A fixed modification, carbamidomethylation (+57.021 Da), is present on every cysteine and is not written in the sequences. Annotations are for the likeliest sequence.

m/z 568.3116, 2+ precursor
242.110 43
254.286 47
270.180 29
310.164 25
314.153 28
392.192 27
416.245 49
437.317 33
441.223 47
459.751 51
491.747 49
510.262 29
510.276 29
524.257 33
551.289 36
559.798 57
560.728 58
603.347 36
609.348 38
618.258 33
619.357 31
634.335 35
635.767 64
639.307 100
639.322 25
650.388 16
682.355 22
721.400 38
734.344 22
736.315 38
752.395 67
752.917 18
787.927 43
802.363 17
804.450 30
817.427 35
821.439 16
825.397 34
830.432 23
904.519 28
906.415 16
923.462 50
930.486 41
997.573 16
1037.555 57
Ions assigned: 639.307 (y5), 752.395 (y6), 559.798 (precursor-NH3²⁺), 923.462 (y8), 270.180 (b3), 510.262 (y4), 392.192 (y3-NH3), 906.415 (y8-NH3)
What it could be:
- VLGNLETSFR	99%
Calculated mass: 1134.6033 Da
Explained intensity: 23%
Backbone bonds with an ion: 5 of 9
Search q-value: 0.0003
Neutral mass: 1134.609 Da
Residues whose order the peaks leave open: V1-L2, T7-R10

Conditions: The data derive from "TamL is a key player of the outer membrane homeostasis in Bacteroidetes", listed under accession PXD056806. Sample organism: Flavobacterium johnsoniae. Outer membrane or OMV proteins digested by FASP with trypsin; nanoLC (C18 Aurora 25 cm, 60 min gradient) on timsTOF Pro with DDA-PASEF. Experimental condition: medium: CYE medium. Proteins were subjected to digestion with trypsin. For these measurements the instrument was timsTOF Pro.